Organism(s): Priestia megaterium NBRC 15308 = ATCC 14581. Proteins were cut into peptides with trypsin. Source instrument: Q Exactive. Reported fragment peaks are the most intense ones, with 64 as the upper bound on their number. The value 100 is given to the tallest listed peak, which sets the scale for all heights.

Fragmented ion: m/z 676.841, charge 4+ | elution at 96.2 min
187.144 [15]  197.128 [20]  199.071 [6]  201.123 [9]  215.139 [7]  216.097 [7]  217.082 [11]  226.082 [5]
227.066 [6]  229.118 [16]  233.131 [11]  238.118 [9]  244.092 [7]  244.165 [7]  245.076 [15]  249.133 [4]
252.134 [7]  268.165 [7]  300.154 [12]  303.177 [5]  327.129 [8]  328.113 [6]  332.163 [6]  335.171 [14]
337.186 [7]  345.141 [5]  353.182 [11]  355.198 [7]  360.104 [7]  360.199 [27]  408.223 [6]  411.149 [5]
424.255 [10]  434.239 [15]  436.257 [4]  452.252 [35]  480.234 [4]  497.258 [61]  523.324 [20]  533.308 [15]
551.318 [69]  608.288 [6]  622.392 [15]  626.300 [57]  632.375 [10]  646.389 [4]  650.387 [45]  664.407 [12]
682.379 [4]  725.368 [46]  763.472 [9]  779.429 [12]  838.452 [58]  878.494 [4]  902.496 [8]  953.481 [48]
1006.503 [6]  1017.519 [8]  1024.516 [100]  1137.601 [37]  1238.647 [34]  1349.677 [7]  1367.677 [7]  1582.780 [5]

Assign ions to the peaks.
1024.516 = y9 | 551.318 = b6 | 497.258 = y4 | 838.452 = y7 | 626.300 = y5 | 953.481 = y8 | 725.368 = y6 | 650.387 = b7 | 1137.601 = y10 | 452.252 = b5 | 1238.647 = y11 | 360.199 = y3 | 523.324 = a6 | 197.128 = b2 | 229.118 = int LD | 622.392 = a7 | 533.308 = b6-H2O | 434.239 = b5-H2O | 187.144 = int TI-CO | 245.076 = int DE | 300.154 = int IAD | 353.182 = int PPGT | 217.082 = int DT | 632.375 = b7-H2O | 424.255 = a5 | 201.123 = int TV | 763.472 = b8 | 327.129 = int TNE-H2O | 355.198 = int PGTV | 216.097 = int TN | 1349.677 = y12-H2O | 252.134 = int PPG | 215.139 = int TI | 244.092 = int NE | 360.104 = int DED | 1006.503 = y9-H2O | 199.071 = int DT-H2O | 227.066 = int DE-H2O | 608.288 = y5-H2O | 345.141 = int TNE | 226.082 = int NE-H2O | 303.177 = y2 | 1582.780 = y14 | 249.133 = y4^2 | 878.494 = b9 | 480.234 = y4-NH3

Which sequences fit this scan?
VPPGTVVLDEDTNETIADLVEHGQR - high

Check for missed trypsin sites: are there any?
No missed cleavages.